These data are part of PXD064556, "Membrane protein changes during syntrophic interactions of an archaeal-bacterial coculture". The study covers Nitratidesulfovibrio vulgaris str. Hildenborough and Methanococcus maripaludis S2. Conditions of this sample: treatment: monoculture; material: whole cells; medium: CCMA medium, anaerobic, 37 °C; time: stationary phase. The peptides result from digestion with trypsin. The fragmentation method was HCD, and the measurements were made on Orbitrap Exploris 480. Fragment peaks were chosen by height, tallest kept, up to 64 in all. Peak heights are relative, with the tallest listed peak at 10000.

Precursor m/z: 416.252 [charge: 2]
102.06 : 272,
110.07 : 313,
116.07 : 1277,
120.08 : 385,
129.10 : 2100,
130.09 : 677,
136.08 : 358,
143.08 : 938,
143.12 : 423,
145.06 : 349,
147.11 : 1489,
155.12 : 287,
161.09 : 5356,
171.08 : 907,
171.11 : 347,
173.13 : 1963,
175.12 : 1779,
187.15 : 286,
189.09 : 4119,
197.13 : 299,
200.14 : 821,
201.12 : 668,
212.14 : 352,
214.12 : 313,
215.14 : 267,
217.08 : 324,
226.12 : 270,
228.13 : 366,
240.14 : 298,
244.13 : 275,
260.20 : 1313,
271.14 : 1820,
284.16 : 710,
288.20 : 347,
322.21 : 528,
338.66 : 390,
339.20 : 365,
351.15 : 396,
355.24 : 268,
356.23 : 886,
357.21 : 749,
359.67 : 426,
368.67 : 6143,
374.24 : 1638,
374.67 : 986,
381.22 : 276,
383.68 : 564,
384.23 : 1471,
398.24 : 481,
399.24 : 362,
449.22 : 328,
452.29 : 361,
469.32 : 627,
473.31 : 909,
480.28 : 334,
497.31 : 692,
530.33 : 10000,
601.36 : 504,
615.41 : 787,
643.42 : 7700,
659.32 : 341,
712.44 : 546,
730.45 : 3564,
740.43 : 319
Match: TSLGVNIK, probability 99%
Molecular formula: C36H66N10O12; Theoretical neutral mass: 830.4862 Da; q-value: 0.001; Source protein: Ornithine cyclodeaminase (MMP1218, Q6LXX7); Species: Methanococcus maripaludis; Termini: one end was not made by the enzyme; Residues whose order the peaks leave open: none
Explained peaks: 147.11 y1 +K, 260.20 y2 +I, 374.24 y3 +N, 473.31 y4 +V, 530.33 y5 +G, 643.42 y6 +L, 322.21 y6^2+, 730.45 y7 +S, 189.09 b2 +TS, 129.10 y1-H2O, 130.09 y1-NH3, 356.23 y3-H2O, 357.21 y3-NH3, 712.44 y7-H2O, 171.08 b2-H2O, 284.16 b3-H2O, 161.09 a2, 143.12 int. LG-CO, 171.11 int. LG, 173.13 int. SL-CO, 200.14 int. NI-CO, 201.12 int. SL, 214.12 int. VN, 228.13 int. NI, 271.14 int. GVN